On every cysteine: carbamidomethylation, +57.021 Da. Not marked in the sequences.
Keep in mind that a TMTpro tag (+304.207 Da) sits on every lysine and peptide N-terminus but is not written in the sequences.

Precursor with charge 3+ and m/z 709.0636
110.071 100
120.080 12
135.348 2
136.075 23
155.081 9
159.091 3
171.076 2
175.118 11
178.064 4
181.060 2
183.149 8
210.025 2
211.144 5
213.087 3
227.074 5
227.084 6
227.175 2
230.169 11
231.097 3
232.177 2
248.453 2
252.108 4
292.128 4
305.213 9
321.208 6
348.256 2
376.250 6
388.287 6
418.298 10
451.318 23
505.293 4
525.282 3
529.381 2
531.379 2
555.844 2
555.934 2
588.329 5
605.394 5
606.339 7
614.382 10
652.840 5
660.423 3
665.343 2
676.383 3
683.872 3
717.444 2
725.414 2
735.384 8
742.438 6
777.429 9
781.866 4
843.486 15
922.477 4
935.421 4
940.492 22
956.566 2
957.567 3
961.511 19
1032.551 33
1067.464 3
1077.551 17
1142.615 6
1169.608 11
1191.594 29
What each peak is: 451.318: y1 +K, 614.382: y2 +Y, 742.438: y3 +Q, 843.486: y4 +T, 956.566: y5 +L, 418.298: b1 +L, 531.379: b2 +L, 660.423: b3 +E, 717.444: b4 +G, 961.511: b6 +ED, 1032.551: b7 +A, 1169.608: b8 +H, 725.414: y3-NH3, 292.128: int(QY), 110.071: imm(H), 136.075: imm(Y), 305.213: cleaved tag
Peptide: LLEGEDAHLTQYK, confident
Modified residues: only the fixed ones
Formula: C83[13C]14H155N19[15N]4O29
Monoisotopic mass: 2124.1712 Da
Precursor mass error: -1.1 ppm
Matched intensity: 50%
Cleavages seen: 11 of 12
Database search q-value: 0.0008
Residues the ladder does not order: E5-D6

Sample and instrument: The biological source of the sample is Rattus norvegicus. Photo-proximity labeling with antibody-conjugated flavin photocatalysts was used in live primary rat neurons to biotinylate and recover proteins near the GluA1 subunit of AMPA receptors. Enriched proteins were quantified by TMT multiplexed proteomics to find interactors, leading to a calcium sensor involved in homeostatic plasticity. Recorded for this sample: material: primary neurons. Protease for the digest: trypsin. Acquisition instrument: Orbitrap Exploris 480. Fragments with a clear isotope pattern were recalculated as singly charged ions.